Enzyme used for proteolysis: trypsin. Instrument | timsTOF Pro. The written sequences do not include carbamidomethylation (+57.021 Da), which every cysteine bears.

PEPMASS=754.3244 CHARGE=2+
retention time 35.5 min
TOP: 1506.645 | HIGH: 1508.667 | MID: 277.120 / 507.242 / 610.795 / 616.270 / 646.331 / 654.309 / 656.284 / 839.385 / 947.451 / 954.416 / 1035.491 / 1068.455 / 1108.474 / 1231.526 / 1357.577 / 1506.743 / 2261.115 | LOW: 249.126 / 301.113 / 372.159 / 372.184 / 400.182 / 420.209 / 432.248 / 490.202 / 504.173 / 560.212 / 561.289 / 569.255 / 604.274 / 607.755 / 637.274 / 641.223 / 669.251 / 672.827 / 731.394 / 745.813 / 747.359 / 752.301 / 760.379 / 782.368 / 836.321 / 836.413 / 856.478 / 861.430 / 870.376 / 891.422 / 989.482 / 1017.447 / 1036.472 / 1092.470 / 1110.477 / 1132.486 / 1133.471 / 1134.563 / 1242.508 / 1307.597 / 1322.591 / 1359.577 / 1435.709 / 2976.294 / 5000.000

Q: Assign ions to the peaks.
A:
y4	420.209
y5 +S	507.242
y6 +F	654.309
y7 +Q	782.368
y8 +G	839.385
y9 +D	954.416
y10 +N	1068.455
y11 +Y	1231.526
y11^2	616.270
b2 +FE	277.120
b5 +YND	669.251
y6-NH3	637.274
y11-NH3^2	607.755
b7-H2O	836.321
a2	249.126
precursor-NH3^2	745.813
int. DGQ	301.113

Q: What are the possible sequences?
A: FEYNDGQFSESGK
Assignment confidence: 0.99